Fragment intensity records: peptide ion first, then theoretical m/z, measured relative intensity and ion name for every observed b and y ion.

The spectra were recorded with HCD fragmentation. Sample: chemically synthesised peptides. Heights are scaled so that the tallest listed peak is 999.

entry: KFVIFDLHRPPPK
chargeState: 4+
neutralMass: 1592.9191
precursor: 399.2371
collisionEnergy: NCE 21
ions:
  147.113: 51  # y1
  219.639: 38  # y4²⁺
  244.166: 25  # y2
  244.482: 51  # y6³⁺
  276.171: 25  # b2
  282.177: 544  # y7³⁺
  297.690: 25  # y5²⁺
  320.519: 51  # y8³⁺
  341.218: 38  # y3
  366.219: 493  # y6²⁺
  369.542: 228  # y9³⁺
  375.239: 405  # b3
  386.226: 38  # b9³⁺
  407.236: 63  # y10³⁺
  418.577: 25  # b10³⁺
  422.761: 367  # y7²⁺
  438.271: 240  # y4
  440.259: 63  # y11³⁺
  480.275: 974  # y8²⁺
  483.278: 25  # b12³⁺
  488.323: 569  # b4
  489.282: 76  # y12³⁺
  553.809: 999  # y9²⁺
  578.835: 13  # b9²⁺
  594.372: 63  # y5
  610.351: 392  # y10²⁺
  635.392: 38  # b5
  659.885: 51  # y11²⁺
  731.431: 38  # y6
  750.419: 177  # b6

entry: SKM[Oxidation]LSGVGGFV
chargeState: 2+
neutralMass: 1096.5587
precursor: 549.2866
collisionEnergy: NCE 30
ions:
  118.086: 679  # y1
  216.134: 200  # b2
  265.155: 729  # y2
  322.176: 70  # y3
  363.170: 60  # b3
  379.198: 140  # y4
  388.702: 60  # b8²⁺
  417.213: 170  # b9²⁺
  476.254: 220  # b4
  490.747: 40  # b10²⁺
  535.287: 80  # y6
  563.286: 140  # b5
  620.307: 60  # b6
  622.320: 140  # y7
  719.376: 430  # b7
  776.397: 110  # b8
  833.419: 999  # b9
  882.439: 50  # y9
  980.487: 420  # b10

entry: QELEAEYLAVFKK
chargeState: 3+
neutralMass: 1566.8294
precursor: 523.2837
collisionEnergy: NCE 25
ions:
  147.113: 100  # y1
  258.108: 80  # b2
  261.176: 20  # y4²⁺
  275.208: 30  # y2
  296.694: 80  # y5²⁺
  353.237: 150  # y6²⁺
  371.193: 20  # b3
  422.276: 200  # y3
  434.768: 220  # y7²⁺
  499.289: 180  # y8²⁺
  521.345: 310  # y4
  534.808: 999  # y9²⁺
  571.272: 50  # b5
  592.382: 819  # y5
  599.329: 859  # y10²⁺
  655.871: 949  # y11²⁺
  700.315: 160  # b6
  705.466: 270  # y6
  711.369: 80  # b12²⁺
  720.393: 130  # y12²⁺
  863.378: 190  # b7
  868.529: 190  # y7
  997.572: 50  # y8
  1068.609: 50  # y9